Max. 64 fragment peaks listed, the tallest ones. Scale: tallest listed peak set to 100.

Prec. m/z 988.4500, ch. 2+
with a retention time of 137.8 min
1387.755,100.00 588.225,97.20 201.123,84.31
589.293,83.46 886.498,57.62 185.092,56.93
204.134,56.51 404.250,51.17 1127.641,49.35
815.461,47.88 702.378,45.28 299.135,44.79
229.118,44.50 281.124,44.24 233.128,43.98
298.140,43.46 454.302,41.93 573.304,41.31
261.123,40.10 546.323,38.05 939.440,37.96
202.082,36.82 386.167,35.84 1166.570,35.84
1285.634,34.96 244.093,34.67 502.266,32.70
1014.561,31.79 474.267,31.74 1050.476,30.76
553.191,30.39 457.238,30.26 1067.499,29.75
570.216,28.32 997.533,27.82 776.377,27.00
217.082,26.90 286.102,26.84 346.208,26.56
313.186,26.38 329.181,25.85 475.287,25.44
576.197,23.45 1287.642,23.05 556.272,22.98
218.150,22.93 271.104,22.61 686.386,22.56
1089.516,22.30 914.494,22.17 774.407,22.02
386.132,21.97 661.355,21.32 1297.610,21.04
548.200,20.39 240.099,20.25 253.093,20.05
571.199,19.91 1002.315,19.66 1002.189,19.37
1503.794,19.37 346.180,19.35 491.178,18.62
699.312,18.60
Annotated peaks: 204.134 [y2 +GK] | 404.250 [y4 +SI] | 475.287 [y5 +A] | 546.323 [y6 +A] | 661.355 [y7 +D] | 776.377 [y8 +D] | 939.440 [y9 +Y] | 1067.499 [y10 +Q] | 1166.570 [y11 +V] | 1297.610 [y12 +M] | 229.118 [b2 +DL] | 1050.476 [y10-NH3] | 298.140 [b3-H2O] | 201.123 [a2] | 329.181 [internal-ASIG]
Proposed peptides:
* DLSESFMVQYDDAASIGK (99%)
Molecular formula: C85H130N20O32S
Calculated mass: 1974.8881 Da
Precursor mass error: -1.3 ppm
Share of listed intensity explained: 25%
Bonds covered: 11 of 17
Organism: Chlorobaculum tepidum
Measured neutral mass: 1974.885 Da

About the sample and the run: Source organism: Chlorobaculum tepidum TLS. The sample: material: whole cell lysate; time: 20 hours post incubation. The peptides result from digestion with trypsin. Precursors were fragmented using HCD.